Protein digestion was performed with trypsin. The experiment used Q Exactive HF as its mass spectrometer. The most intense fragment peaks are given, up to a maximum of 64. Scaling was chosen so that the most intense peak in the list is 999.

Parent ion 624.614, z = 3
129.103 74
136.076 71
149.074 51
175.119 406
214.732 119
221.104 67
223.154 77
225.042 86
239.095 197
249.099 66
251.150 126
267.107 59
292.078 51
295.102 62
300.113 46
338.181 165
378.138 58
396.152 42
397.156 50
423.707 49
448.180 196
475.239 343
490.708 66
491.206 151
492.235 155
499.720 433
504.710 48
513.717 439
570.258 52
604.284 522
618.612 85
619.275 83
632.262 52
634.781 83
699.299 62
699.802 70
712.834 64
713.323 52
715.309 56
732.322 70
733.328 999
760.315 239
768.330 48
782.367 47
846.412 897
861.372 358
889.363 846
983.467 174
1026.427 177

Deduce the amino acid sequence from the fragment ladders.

Converting the precursor at m/z 624.614 (3+) to neutral mass gives 1870.820 Da.

y series, C-terminal residue first, counted from water plus a proton (19.018):
y1 175.119: +156.101 = R
y2 338.181: +163.062 = Y
y3 475.239: +137.058 = H
y4 604.284: +129.045 = E
y5 733.328: +129.044 = E
y6 846.412: +113.084 = L/I
y7 983.467: +137.055 = H
Step from the final y ion to the whole peptide (MH+): 888.36 = residues not identified by this step

b ladder from the N-terminus, baseline proton = 1.007:
b2 292.078: +291.071 = a mass that would fit C(+57.02) + M
b3 448.180: +156.102 = R
b5 632.262: +184.082 = a mass that would fit P + S
b6 760.315: +128.053 = Q
b7 889.363: +129.048 = E
b8 1026.427: +137.064 = H

Sequence with mass gaps: <gap 291.071>R<gap 184.082>QEHLEEHYR. Any L could be I.

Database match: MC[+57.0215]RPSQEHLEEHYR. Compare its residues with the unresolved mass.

MC[+57.0215] weighs 291.071, for the gap of 291.071.
PS weighs 184.085, for the gap of 184.082.
Calculated mass 1870.820 Da; observed 1870.820 Da.

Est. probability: 0.99
Identified fragments: y5 (733.328), y6 (846.412), b7 (889.363), y4 (604.284), b8²⁺ (513.717), y1 (175.119), a7 (861.372), y3 (475.239), b6 (760.315), b3 (448.180), b8 (1026.427), y7 (983.467), y2 (338.181), y7²⁺ (492.235), int HL (251.150), precursor-H2O³⁺ (618.612), b10²⁺ (634.781), int HL-CO (223.154), immonium Y (136.076), b11²⁺ M+1 (699.802), int EH-H2O (249.099), y11²⁺ (712.834), b11²⁺ (699.299), int EH (267.107), int EEH-H2O (378.138), y5-H2O (715.309), b9²⁺ (570.258), b5 (632.262), b2 (292.078), y6²⁺ (423.707), b8-H2O²⁺ (504.710), y12-NH3²⁺ (782.367), int EEH (396.152)